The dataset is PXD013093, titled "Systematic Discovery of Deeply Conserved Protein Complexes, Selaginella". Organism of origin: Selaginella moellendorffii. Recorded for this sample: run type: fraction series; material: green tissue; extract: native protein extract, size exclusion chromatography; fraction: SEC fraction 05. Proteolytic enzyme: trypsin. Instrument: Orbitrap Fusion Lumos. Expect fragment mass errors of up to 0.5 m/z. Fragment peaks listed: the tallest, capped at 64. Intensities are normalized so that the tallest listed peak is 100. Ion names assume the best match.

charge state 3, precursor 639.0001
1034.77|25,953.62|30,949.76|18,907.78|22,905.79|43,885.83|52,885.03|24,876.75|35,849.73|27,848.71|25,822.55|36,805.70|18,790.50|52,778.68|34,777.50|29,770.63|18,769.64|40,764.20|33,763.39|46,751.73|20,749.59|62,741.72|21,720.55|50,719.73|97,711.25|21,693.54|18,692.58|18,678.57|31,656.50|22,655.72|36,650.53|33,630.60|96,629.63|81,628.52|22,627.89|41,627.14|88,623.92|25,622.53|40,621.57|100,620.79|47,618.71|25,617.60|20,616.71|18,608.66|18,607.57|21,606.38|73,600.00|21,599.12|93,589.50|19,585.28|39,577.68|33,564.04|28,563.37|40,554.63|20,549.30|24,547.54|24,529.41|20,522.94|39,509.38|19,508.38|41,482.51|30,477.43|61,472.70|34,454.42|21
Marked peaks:
* 606.38 = y(5)
* 790.50 = y(7)
* 953.62 = y(8)
* 876.75 = y(15)(2+)
* 849.73 = b(7)
* 563.37 = b(9)(2+)
* 599.12 = b(10)(2+)
* 655.72 = b(11)(2+)
* 885.03 = b(15)(2+)
* 554.63 = b(9)-H2O(2+)
* 477.43 = y(4) or y(8)(2+)
* 719.73 = y(6) or b(12)(2+)
* 607.57 = y(5) iso1
Best match: YKVPYPTLYALESENK
ID confidence: almost certain, 99%
Could also be: none close
Chemical formula: C90H135N19O27
Precursor error: +0.5 ppm
Explained intensity: 26%
Cleavages seen: 7 of 15
Observed mass: 1913.978 Da